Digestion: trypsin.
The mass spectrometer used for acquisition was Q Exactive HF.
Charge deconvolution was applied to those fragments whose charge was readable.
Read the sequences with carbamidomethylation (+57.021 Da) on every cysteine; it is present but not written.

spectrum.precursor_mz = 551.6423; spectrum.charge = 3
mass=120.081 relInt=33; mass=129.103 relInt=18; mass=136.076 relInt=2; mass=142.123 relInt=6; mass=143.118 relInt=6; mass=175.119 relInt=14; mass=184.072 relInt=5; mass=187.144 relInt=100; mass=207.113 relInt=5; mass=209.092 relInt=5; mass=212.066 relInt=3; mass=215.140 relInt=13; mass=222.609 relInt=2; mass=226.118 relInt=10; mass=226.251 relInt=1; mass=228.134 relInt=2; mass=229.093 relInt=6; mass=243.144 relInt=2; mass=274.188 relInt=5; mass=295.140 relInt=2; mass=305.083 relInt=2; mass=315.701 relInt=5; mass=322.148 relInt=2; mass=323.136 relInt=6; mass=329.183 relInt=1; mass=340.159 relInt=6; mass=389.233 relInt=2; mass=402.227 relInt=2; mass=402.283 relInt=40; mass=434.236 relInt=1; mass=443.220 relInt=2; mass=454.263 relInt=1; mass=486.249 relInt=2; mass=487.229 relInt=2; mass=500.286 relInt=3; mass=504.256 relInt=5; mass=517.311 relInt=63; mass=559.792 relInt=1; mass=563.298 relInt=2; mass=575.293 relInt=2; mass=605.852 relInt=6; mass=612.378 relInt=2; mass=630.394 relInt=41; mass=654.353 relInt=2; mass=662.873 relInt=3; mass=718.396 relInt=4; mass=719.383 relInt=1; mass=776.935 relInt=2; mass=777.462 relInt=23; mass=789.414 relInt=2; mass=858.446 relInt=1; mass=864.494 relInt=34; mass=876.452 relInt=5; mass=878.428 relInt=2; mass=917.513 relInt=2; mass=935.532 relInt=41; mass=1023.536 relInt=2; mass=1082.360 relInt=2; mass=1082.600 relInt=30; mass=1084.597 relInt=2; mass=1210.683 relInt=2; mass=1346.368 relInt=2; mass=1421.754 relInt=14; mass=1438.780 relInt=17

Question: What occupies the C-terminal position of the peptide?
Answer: Arginine, i.e. R.

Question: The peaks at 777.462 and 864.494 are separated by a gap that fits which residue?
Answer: Subtraction gives 87.032, which matches the residue mass of serine (S) (87.032).

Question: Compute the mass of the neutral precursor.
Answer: 1651.905 Da, found by subtracting 1.00728 from the m/z and multiplying the difference by 3.

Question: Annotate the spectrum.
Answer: [(175.12, "y1"), (274.19, "y2"), (402.28, "y3"), (517.31, "y4"), (630.39, "y5"), (315.70, "y5²⁺"), (777.46, "y6"), (389.23, "y6²⁺"), (864.49, "y7"), (935.53, "y8"), (1082.60, "y9"), (1210.68, "y10"), (605.85, "y10²⁺"), (662.87, "y11²⁺"), (1438.78, "y12"), (215.14, "b2"), (329.18, "b3"), (443.22, "b4"), (718.40, "b6"), (876.45, "b8"), (1023.54, "b9"), (500.29, "y4-NH3"), (612.38, "y5-H2O"), (917.51, "y8-H2O"), (654.35, "y11-NH3²⁺"), (1421.75, "y12-NH3"), (858.45, "b8-H2O"), (187.14, "a2"), (228.13, "int. LN"), (229.09, "int. NN"), (243.14, "int. NK"), (504.26, "int. NNKF"), (120.08, "Imm-F")]

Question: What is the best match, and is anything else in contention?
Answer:
- TLNNKFASFIDKVR: 99%

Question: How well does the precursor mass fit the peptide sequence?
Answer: m/z (calc) = 551.6421; error = +0.3 ppm.

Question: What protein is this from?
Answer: Keratin, type II cytoskeletal 5 (KRT5, P13647, Homo sapiens), residues 174 to 187; it is shared, with other genes numbering 3.

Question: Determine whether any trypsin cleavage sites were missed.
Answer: The chain stayed uncut after K5 and K12, which makes 2.

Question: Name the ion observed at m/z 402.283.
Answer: The signal at m/z 402.283 corresponds to y3, namely the last 3 residues (KVR), charge 1+.